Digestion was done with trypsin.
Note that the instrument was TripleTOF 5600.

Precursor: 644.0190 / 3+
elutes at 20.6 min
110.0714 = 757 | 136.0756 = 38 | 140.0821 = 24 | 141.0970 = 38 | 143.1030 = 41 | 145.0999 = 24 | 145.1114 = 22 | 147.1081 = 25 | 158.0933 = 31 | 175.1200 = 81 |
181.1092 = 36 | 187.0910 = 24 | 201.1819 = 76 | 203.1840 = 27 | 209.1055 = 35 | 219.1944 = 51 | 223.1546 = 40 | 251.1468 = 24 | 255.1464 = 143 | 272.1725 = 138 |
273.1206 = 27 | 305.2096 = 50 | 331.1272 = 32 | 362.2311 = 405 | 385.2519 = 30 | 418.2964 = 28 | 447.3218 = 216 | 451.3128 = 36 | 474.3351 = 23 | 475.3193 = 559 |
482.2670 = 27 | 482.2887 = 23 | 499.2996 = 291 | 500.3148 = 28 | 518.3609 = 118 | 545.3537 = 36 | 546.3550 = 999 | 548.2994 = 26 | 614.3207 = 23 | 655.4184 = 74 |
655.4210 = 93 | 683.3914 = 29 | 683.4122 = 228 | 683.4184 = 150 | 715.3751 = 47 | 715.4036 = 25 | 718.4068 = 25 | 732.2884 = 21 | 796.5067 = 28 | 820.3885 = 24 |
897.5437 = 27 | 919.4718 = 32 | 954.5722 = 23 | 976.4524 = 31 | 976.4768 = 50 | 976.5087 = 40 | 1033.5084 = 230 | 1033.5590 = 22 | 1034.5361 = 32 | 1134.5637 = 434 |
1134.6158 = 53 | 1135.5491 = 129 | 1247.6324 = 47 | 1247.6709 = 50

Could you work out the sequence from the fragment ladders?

The precursor sits at m/z 644.0190 with charge 3+, so the neutral mass is 1929.035 Da.

In the y series, reading runs from the C-terminus and begins at water plus a proton (19.018):
y1 175.1200: +156.1022 = R
y2 272.1725: +97.0525 = P
y3 385.2519: +113.0794 = L/I
y4 499.2996: +114.0477 = N
y5 614.3207: +115.0211 = D
y6 715.3751: +101.0544 = T
y8 919.4718: +204.0967 = a gap (could be F + G, in either order)
y9 976.4768: +57.0050 = G
y10 1033.5084: +57.0316 = G
y11 1134.5637: +101.0553 = T
y12 1247.6324: +113.0687 = L/I
Going from the last y ion to the whole peptide (MH+): 682.41 = an unresolved gap

b series | from N-terminus | start H+ (1.007):
b1 362.2311: +361.2238 = G with the terminal +304.21
b2 475.3193: +113.0882 = L/I
b3 546.3550: +71.0357 = A
b4 683.4122: +137.0572 = H
b5 796.5067: +113.0945 = L/I
b6 897.5437: +101.0370 = T
b7 954.5722: +57.0285 = G

Partial sequence: (+304.21)-GLAHLTGG[204.0967]TDNLPR. Any L could be I.

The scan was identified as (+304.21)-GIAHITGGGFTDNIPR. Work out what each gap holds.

The gap of 204.0967 is GF, calculated 204.090.
Total: 1929.038 Da calculated, 1929.035 Da from the precursor.

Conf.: 99%
Interpreted peaks: y(1) = 175.1200 | y(2) = 272.1725 | y(3) = 385.2519 | y(4) = 499.2996 | y(5) = 614.3207 | y(6) = 715.3751 | y(8) = 919.4718 | y(9) = 976.4768 | y(10) = 1033.5084 | y(11) = 1134.5637 | y(12) = 1247.6324 | b(1) = 362.2311 | b(2) = 475.3193 | b(3) = 546.3550 | b(4) = 683.4122 | b(5) = 796.5067 | b(6) = 897.5437 | b(7) = 954.5722 | y(1)-17 = 158.0933 | y(2)-17 = 255.1464 | y(4)-17 = 482.2670 | a(2) = 447.3218 | a(3) = 518.3609 | a(4) = 655.4210 | int AH-28 = 181.1092 | int AH = 209.1055 | int TGGG = 273.1206 | int TDN = 331.1272 | immonium H = 110.0714